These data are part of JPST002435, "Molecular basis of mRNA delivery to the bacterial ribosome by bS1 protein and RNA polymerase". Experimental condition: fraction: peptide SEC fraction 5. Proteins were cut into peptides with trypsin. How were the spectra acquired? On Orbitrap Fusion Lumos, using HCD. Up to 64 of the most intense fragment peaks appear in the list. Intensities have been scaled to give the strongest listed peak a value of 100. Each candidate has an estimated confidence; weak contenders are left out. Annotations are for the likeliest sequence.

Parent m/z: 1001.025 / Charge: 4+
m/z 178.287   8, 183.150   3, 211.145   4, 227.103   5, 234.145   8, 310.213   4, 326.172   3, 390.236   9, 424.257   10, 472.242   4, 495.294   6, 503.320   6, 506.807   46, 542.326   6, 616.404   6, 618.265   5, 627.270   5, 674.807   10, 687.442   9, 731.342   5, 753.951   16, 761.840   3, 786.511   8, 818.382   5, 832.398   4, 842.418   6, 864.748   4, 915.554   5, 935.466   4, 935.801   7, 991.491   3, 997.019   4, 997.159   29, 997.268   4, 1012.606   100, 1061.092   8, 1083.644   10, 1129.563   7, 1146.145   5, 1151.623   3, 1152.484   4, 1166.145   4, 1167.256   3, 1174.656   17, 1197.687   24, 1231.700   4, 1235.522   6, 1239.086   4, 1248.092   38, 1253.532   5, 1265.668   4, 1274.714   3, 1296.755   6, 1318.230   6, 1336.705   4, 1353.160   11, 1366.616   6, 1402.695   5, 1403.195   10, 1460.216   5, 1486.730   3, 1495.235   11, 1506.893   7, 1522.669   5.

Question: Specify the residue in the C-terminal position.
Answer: K, that is, lysine.

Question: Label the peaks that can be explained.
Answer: 234.15 y2 +SK, 390.24 y4 +GV, 503.32 y5 +L, 616.40 y6 +I, 687.44 y7 +A, 786.51 y8 +V, 915.55 y9 +E, 1012.61 y10 +P, 506.81 y10^2, 1083.64 y11 +A, 542.33 y11^2, 1197.69 y12 +N, 1296.76 y13 +V, 1506.89 y15 +PI, 753.95 y15^2, 1061.09 y21^2, 1146.15 y23^2 +GL, 1174.66 y24^2 +G, 1274.71 y26^2 +SI, 1318.23 y27^2 +S, 472.24 b5, 731.34 b7 +MQ, 1152.48 b11, 1253.53 b12 +T, 1366.62 b13 +I, 1248.09 b25^2, 1353.16 b27^2 +PI, 1402.70 b28^2 +V, 1495.24 b30^2 +NA, 1166.15 y24-17^2, 1235.52 b12-18, 1522.67 b15-18, 1239.09 b25-18^2, 1486.73 b30-17^2, 183.15 internal-PI-28, 211.15 internal-PI, 227.10 internal-PE, 310.21 internal-PIV, 326.17 internal-PEV, 424.26 internal-PIVN, 495.29 internal-PIVNA, 1403.20 b28^2 iso1

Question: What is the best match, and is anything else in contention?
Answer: LTAGEMQGGC[Carbamidomethyl]FTISSIGGLGTTHFAPIVNAPEVAILGVSK (prob. 99%)

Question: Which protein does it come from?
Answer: Dihydrolipoyllysine-residue acetyltransferase component of pyruvate dehydrogenase complex (aceF, P06959), residues 538 to 577.

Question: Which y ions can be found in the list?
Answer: y2, y4, y5, y6, y7, y8, y9, y10, y11, y12, y13, y15, y21, y23, y24, y26 and y27.

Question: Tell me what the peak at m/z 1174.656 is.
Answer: m/z 1174.656 is identified as y24^2, representing the last 24 residues (GGLGTTHFAPIVNAPEVAILGVSK), charge 2+.

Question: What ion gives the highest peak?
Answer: That's y10 at m/z 1012.606, in other words the last 10 residues (PEVAILGVSK), charge 1+.